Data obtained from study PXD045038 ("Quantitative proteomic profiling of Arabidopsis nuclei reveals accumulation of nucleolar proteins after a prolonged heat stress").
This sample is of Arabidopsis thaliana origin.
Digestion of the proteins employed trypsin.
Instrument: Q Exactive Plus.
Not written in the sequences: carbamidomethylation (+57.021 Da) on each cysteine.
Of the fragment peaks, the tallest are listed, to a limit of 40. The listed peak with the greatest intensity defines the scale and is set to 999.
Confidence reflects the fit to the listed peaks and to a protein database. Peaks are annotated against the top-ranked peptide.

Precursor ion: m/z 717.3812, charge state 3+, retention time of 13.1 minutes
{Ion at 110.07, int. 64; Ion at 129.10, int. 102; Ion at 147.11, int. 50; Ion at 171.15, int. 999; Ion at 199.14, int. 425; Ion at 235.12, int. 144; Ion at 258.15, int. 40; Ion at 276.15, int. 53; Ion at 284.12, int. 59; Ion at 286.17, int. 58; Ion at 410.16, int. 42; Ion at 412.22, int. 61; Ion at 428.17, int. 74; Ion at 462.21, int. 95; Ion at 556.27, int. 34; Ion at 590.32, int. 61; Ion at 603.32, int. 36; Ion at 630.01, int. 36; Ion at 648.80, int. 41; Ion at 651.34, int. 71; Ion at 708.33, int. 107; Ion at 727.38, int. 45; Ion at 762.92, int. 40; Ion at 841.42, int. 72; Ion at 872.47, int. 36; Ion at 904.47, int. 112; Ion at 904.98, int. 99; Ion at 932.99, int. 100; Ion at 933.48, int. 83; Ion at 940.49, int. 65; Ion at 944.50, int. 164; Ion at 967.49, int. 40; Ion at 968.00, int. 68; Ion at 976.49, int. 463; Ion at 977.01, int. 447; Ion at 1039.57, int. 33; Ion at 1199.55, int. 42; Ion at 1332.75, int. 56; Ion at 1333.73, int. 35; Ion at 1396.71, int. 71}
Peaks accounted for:
- imm H, 110.07
- y1-H2O, 129.10
- y1, 147.11
- a2, 171.15
- b2, 199.14
- y2-H2O, 258.15
- y2, 276.15
- int(PGE), 284.12
- b3, 286.17
- y4, 462.21
- y5, 590.32
- y6, 727.38
- y13^2, 762.92
- y7, 841.42
- y16-CH4SO^2, 872.47
- y16^2, 904.47
- y17^2, 932.99
- y8, 940.49
- y18-H2O^2, 967.49
- y18-NH3^2, 968.00
- y18^2, 976.49
- y9, 1039.57
- y12, 1396.71
Best hit: VVSGPGEKPM(+15.99)IVVNHKGEEK
Probability correct: 99%
Monoisotopic mass: 2149.1201 Da
Error: +0.8 ppm
Matched intensity: 67%
Backbone bonds with an ion: 13 of 19
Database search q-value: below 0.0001
Observed mass: 2149.122 Da